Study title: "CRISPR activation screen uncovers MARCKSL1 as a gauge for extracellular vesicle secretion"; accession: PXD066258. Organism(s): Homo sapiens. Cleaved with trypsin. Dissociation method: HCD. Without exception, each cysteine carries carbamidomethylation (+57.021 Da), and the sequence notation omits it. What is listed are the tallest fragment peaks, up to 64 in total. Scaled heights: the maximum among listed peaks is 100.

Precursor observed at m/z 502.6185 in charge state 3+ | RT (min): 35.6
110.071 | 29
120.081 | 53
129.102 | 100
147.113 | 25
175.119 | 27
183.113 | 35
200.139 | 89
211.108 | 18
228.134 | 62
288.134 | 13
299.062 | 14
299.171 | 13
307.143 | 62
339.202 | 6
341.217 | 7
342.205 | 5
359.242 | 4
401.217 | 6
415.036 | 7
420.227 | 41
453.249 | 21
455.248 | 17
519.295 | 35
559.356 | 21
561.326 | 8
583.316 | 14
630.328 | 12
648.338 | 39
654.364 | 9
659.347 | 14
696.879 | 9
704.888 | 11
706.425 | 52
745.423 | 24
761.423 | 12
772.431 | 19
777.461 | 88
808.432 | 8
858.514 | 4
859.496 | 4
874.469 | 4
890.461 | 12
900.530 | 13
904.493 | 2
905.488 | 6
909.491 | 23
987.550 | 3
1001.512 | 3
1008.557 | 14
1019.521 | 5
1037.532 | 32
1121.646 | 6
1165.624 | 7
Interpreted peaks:
- immonium F, 120.081
- y1-H2O, 129.102
- y1, 147.113
- a2, 200.139
- b2-NH3, 211.108
- b2, 228.134
- y2, 307.143
- b3, 341.217
- IEV internal, 342.205
- y3, 420.227
- y4, 519.295
- y9++, 583.316
- y5-H2O, 630.328
- y5, 648.338
- y11++, 696.879
- b6, 745.423
- y6, 761.423
- b7, 858.514
- y7, 890.461
- b8, 987.550
- y8-H2O, 1019.521
- y8, 1037.532
- y9, 1165.624
ID: LNLKFEIEVLCK (confidence 99%)
Precursor error: +0.9 ppm | Matched intensity: 57% | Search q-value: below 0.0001 | Protein match: CCR4-NOT transcription complex subunit 1 (CNOT1, A5YKK6) | Taxon: Homo sapiens | Precursor neutral mass: 1504.834 Da | Residues the ladder does not order: none